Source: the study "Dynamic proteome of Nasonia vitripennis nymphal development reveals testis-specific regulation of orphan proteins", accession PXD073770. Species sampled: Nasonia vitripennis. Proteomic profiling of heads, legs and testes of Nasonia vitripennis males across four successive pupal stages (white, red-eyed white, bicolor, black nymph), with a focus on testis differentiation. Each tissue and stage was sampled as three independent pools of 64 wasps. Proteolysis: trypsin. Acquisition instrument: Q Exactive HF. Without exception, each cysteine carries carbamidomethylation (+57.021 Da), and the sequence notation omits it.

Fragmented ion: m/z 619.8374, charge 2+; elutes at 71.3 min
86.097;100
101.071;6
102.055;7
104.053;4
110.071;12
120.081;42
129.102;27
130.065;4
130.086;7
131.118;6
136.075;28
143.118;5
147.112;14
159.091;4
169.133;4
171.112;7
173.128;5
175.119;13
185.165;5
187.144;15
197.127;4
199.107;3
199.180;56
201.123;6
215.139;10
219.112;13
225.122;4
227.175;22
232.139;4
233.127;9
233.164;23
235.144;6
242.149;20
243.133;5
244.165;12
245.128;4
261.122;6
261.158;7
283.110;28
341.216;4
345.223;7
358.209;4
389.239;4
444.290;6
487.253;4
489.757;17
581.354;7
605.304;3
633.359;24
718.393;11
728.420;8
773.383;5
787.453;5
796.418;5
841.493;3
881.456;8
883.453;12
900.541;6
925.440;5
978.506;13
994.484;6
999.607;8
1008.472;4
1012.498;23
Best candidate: LLESYPFLEK
Probability correct: 99%
Calculated monoisotopic mass: 1237.6594 Da
Explained intensity: 55%
Protein's organism: Nasonia vitripennis
Residues the ladder does not order: P6-F7, L8-E9
Ions assigned:
- L/I immonium, 86.097
- E immonium, 102.055
- F immonium, 120.081
- y1-18, 129.102
- y1-17, 130.086
- Y immonium, 136.075
- y1, 147.112
- a2, 199.180
- int(LE-28), 215.139
- int(LE-18), 225.122
- b2, 227.175
- int(YP-28), 233.127
- int(LE), 243.133
- int(PF), 245.128
- int(YP), 261.122
- y3, 389.239
- int(PFLE), 487.253
- y5, 633.359
- y6, 796.418
- y7, 883.453
- y8-18, 994.484
- y8, 1012.498
Apparently also in the isolation window: FLPYLQCGIK [z=2] - b2 261.158, b3 358.209, y5 605.304, y6 718.393, y7 881.456, y8 978.506